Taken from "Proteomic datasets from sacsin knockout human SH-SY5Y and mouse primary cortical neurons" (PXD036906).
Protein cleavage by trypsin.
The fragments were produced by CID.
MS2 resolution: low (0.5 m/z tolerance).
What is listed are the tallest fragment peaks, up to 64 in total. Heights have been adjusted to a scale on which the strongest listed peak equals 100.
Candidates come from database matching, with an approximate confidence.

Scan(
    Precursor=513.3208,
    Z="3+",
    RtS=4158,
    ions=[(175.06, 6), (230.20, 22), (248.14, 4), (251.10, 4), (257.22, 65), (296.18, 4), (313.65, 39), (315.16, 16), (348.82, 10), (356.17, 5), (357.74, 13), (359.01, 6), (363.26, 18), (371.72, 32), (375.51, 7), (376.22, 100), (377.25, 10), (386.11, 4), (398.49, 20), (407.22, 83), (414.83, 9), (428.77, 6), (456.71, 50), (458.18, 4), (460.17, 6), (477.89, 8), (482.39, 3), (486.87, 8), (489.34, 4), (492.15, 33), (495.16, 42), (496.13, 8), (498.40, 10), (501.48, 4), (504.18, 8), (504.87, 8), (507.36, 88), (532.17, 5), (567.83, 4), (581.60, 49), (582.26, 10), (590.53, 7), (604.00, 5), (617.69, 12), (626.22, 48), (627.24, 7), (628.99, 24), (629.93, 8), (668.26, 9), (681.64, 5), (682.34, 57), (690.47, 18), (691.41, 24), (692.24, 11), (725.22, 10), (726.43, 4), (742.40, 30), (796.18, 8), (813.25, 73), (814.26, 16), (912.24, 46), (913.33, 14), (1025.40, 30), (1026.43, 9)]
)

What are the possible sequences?
(+229.16)-EVNGIAVLHK(+229.16)
Certainty: confident, 99%

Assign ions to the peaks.
376.22 [y1] | 257.22 [y2²⁺] | 626.22 [y3] | 313.65 [y3²⁺] | 725.22 [y4] | 590.53 [y9²⁺] | 458.18 [b2] | 628.99 [b4] | 315.16 [b4²⁺] | 742.40 [b5] | 371.72 [b5²⁺] | 813.25 [b6] | 407.22 [b6²⁺] | 912.24 [b7] | 456.71 [b7²⁺] | 1025.40 [b8] | 581.60 [b9²⁺] | 495.16 [y2-H2O] | 504.18 [b8-H2O²⁺] | 796.18 [y5 or b6-NH3] | 507.36 [parent-H2O³⁺] | 377.25 [y1+i] | 496.13 [y2-H2O+i] | 627.24 [y3+i] | 629.93 [b4+i] | 814.26 [b6+i] | 913.33 [b7+i] | 1026.43 [b8+i]

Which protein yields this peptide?
MAGUK p55 subfamily member 3 (Mpp3, O88910), residues 185 to 194.

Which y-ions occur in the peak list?
y1, y2, y3, y4 and y9.